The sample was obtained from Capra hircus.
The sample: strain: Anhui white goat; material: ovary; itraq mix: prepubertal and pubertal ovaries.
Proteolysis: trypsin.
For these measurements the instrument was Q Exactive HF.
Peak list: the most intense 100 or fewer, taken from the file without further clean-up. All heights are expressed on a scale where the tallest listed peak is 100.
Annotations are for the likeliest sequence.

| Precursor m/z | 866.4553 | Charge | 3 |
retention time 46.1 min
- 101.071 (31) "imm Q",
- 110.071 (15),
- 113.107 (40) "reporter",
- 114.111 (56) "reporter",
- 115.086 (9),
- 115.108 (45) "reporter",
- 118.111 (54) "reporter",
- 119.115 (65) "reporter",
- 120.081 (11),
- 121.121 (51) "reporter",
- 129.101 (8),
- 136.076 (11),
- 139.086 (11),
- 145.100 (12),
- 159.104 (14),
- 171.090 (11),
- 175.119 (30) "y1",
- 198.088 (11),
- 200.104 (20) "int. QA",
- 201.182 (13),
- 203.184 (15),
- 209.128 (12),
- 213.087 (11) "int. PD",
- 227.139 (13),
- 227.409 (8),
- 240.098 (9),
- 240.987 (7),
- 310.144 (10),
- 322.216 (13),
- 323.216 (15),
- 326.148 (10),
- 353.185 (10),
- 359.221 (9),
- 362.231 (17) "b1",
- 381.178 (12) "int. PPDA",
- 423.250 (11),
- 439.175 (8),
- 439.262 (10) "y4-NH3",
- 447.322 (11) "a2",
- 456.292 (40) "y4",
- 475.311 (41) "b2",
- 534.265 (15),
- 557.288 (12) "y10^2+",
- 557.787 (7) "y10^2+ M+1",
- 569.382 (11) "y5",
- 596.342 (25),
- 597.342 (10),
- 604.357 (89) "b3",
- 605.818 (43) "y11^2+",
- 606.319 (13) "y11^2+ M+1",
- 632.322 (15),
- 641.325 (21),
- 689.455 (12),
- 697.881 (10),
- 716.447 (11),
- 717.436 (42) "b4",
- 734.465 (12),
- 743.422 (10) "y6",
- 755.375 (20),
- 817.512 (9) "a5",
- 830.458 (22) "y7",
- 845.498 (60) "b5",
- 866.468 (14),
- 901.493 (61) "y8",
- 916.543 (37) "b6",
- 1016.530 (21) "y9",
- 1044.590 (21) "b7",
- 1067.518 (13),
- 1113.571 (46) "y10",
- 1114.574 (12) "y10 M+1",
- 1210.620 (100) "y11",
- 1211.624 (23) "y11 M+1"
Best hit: (itraq8)-GLELQAQQSQPPDASC(pam)LPALR
ID confidence: 0.90
Not ruled out: -
PTMs: an iTRAQ 8-plex tag on the N-terminus and propionamide on C16
Molecular formula: C104[13C]7H185N32[15N]O36S
Error: -5.6 ppm
Cleavages seen: 16 of 20
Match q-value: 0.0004
Measured neutral mass: 2596.344 Da